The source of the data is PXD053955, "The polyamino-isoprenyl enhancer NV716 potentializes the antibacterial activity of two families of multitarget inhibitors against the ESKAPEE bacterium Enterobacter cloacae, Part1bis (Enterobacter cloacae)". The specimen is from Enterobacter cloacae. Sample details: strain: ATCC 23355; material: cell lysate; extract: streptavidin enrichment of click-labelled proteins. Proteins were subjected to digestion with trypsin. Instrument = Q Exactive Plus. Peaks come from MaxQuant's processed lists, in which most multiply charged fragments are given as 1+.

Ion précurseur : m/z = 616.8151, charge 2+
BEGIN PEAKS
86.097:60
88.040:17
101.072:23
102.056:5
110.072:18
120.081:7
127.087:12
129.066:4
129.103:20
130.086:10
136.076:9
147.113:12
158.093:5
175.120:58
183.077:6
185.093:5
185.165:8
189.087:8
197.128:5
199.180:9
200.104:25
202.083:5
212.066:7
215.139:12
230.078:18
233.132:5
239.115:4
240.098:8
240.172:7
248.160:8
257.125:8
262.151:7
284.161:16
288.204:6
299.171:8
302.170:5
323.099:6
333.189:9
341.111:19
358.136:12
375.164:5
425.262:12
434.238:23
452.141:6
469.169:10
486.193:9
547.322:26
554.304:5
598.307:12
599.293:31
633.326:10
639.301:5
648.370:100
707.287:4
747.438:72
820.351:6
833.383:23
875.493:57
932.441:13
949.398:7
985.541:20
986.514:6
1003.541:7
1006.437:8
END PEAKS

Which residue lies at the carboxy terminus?
Arginine, i.e. R.

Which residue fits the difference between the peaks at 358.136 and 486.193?
Measured gap 128.057 versus residue mass 128.059: a match to glutamine (Q).

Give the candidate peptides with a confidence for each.
DNQQVTLTASR (almost certain)

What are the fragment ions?
86.10 -> L/I immonium | 88.04 -> a1 | 101.07 -> Q immonium | 158.09 -> y1-NH3 | 175.12 -> y1 | 197.13 -> int(TL-H2O) | 202.08 -> a2 | 212.07 -> b2-H2O | 215.14 -> int(TL) | 230.08 -> b2 | 257.13 -> int(QQ) | 262.15 -> y2 | 333.19 -> y3 | 341.11 -> b3-NH3 | 358.14 -> b3 | 434.24 -> y4 | 469.17 -> b4-NH3 | 486.19 -> b4 | 547.32 -> y5 | 648.37 -> y6 | 747.44 -> y7 | 875.49 -> y8 | 985.54 -> y9-H2O